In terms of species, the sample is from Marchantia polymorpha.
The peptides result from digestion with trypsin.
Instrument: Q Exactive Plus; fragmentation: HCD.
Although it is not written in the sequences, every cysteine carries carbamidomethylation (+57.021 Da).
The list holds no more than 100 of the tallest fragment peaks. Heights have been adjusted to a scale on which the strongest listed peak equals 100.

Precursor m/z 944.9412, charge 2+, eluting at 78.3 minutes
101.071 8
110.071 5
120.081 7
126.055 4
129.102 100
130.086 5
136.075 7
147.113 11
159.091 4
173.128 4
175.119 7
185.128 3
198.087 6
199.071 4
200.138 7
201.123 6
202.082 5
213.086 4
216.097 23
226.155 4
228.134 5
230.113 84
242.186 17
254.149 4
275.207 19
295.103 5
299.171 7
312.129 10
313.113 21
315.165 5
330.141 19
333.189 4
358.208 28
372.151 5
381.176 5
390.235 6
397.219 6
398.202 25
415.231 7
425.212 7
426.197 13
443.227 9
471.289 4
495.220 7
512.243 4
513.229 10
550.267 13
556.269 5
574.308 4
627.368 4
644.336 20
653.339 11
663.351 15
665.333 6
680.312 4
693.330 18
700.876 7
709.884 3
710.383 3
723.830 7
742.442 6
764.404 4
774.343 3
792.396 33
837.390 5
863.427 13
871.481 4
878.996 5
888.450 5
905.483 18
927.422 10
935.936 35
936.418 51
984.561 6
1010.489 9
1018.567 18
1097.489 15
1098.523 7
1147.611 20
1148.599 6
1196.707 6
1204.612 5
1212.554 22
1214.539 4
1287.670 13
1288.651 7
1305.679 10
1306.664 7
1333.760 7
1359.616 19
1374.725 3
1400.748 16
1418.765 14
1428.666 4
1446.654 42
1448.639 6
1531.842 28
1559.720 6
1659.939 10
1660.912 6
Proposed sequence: QSNISFDSFAELCDKK (confident, 99%)
Mass error: +0.3 ppm
Intensity explained: 52%
Bonds covered: 13 of 15
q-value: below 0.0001
Measured neutral mass: 1887.868 Da
Fragment ions: a1 (101.071); F immonium (120.081); y1-H2O (129.102); y1-NH3 (130.086); y1 (147.113); internal-IS-CO (173.128); b2-H2O (198.087); b2-NH3 (199.071); internal-NI-CO (200.138); internal-IS (201.123); internal-SN (202.082); b2 (216.097); internal-NI (228.134); y2 (275.207); b3-H2O (312.129); b3-NH3 (313.113); internal-SNI (315.165); b3 (330.141); y3 (390.235); a4 (415.231); b4-H2O (425.212); b4-NH3 (426.197); b4 (443.227); b5-H2O (512.243); b5-NH3 (513.229); y4 (550.267); y5 (663.351); y11 2+ (680.312); y12 2+ (723.830); b7-H2O (774.343); y6 (792.396); y14 2+ (837.390); y7 (863.427); p-H2O 2+ (935.936); p-NH3 2+ (936.418); y8 (1010.489); b10 (1097.489); y10 (1212.554); y11 (1359.616); y12-H2O (1428.666); y12 (1446.654); y13 (1559.720)